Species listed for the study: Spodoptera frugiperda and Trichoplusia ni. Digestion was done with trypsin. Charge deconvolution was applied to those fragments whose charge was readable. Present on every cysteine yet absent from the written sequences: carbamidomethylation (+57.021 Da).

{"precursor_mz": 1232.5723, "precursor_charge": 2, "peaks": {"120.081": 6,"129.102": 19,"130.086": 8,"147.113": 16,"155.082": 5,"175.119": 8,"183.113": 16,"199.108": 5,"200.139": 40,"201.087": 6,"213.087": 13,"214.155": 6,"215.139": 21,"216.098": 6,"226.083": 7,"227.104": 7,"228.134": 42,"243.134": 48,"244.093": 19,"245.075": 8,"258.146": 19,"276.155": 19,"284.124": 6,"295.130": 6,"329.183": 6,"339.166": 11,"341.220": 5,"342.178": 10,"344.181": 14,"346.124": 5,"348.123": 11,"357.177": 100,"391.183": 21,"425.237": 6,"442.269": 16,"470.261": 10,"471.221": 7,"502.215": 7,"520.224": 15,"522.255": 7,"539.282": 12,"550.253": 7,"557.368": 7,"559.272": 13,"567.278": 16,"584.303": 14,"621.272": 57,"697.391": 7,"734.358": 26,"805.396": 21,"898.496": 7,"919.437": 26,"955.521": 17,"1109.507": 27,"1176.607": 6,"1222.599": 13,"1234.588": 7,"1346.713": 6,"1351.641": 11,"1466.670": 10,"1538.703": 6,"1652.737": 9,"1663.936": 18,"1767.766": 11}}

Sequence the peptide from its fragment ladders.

For precursor m/z 1232.5723 and charge 2+: neutral mass 2463.130 Da.

The y series is read from the C-terminus and starts from water plus a proton (19.018):
y1 147.113: +128.095 = K
y2 276.155: +129.042 = E
y3 391.183: +115.028 = D
y4 520.224: +129.041 = E
y5 621.272: +101.048 = T
y6 734.358: +113.086 = L/I
y7 805.396: +71.038 = A
y8 919.437: +114.041 = N
y9 1109.507: +190.070 = W(+3.99)
y10 1222.599: +113.092 = L/I
y11 1351.641: +129.042 = E
y12 1466.670: +115.029 = D
y ion 1652.737: +186.067 = a gap (could be W, or A + D, or E + G, in either order)
y ion 1767.766: +115.029 = D
Subtract the last y ion from the whole peptide (MH+): 696.37 = an unread stretch

b series, N-terminal end first, starting from the mass of a proton (1.007):
b2 243.134: +242.127 = a gap (could be E + L/I, or K + N, in either order)
b3 357.177: +114.043 = N
b4 470.261: +113.084 = L/I
b5 584.303: +114.042 = N
b6 697.391: +113.088 = L/I

Result: [242.127 Da]NLNLD[186.067 Da]DELW(kyn)NALTEDEK, incomplete where a mass is shown. L stands for leucine or isoleucine, which have the same mass.

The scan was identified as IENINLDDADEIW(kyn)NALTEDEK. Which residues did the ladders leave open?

Gap 242.127 -> IE (242.127)
Gap 186.067 -> DA (186.064)
The whole peptide comes to 2463.129 Da, against 2463.130 measured.

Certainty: 0.90
Peak annotations: 357.177: b3, 621.272: y5, 243.134: b2, 228.134: int NI, 200.139: int NI-CO, 1109.507: y9, 919.437: y8, 734.358: y6, 805.396: y7, 215.139: a2, 391.183: y3, 244.093: int EN, 129.102: y1-H2O, 258.146: y2-H2O, 276.155: y2, 567.278: b5-NH3, 147.113: y1, 442.269: a4, 520.224: y4, 584.303: b5, 344.181: int LTE, 1222.599: y10, 1351.641: y11, 1767.766: y15, 339.166: b3-H2O, 342.178: int NIN, 470.261: b4, 1466.670: y12, 1652.737: y14, 130.086: y1-NH3, 245.075: int DE, 471.221: int ENIN, 226.083: int EN-H2O, 502.215: y4-H2O, 697.391: b6, 216.098: int EN-CO, 329.183: a3, 341.220: int INL, 346.124: int TED